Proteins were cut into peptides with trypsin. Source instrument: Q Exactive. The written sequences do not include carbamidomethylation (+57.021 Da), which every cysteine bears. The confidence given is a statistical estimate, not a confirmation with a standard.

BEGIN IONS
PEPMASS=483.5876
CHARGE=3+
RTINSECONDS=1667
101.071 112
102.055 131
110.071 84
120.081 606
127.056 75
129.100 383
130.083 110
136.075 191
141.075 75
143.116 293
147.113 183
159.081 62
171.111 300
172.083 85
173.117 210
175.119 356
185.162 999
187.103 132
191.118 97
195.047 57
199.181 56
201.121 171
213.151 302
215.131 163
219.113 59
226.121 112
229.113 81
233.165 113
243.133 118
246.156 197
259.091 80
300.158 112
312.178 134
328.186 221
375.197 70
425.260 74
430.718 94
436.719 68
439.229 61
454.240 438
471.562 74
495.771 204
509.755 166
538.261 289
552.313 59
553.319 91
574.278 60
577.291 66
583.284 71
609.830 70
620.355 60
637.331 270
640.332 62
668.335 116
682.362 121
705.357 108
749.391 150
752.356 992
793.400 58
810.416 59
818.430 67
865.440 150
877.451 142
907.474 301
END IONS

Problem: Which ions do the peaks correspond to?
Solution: 175.119 y1 +R | 312.178 y2 +H | 425.260 y3 +L | 553.319 y4 +Q | 682.362 y5 +E | 810.416 y6 +Q | 907.474 y7 +P | 454.240 y7^2 | 583.284 y9^2 +EE | 668.335 y11^2 +GL | 171.111 b2 +LG | 793.400 y6-NH3 | 509.755 y8-H2O^2 | 574.278 y9-H2O^2 | 143.116 a2 | 101.071 Imm-Q | 102.055 Imm-E | 110.071 Imm-H

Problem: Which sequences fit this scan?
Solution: {"LGLEEPQEQLHR": 0.99}
Further peaks fit a co-eluting peptide: VLDVYEAR (2+), giving 246.156 y2 | 328.186 b3 | 375.197 y3 | 538.261 y4 | 637.331 y5 | 752.356 y6 | 865.440 y7